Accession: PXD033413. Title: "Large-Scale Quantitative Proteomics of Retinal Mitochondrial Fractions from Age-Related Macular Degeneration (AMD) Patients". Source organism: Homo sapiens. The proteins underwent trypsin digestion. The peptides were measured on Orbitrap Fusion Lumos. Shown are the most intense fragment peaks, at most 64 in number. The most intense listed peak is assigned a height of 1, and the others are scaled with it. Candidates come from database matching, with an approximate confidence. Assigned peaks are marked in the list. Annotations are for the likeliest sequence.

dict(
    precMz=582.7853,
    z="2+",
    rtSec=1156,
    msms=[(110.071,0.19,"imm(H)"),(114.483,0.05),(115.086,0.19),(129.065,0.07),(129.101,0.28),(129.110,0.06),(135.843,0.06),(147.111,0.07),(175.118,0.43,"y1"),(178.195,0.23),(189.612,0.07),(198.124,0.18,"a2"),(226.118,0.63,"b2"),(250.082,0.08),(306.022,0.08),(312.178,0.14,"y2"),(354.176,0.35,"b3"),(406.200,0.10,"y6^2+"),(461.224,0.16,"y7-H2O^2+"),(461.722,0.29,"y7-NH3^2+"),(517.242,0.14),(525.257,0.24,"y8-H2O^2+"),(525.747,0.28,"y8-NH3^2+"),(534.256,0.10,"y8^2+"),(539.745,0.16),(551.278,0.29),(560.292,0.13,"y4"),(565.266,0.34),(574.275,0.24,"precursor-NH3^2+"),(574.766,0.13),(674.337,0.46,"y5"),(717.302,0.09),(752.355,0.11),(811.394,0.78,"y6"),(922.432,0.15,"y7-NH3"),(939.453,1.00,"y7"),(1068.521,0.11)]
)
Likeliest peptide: PQQHNFTHR (almost certain, 99%)
Mods: none; Calculated mass: 1163.5584 Da; Error: -2.1 ppm; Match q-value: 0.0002; Species: Homo sapiens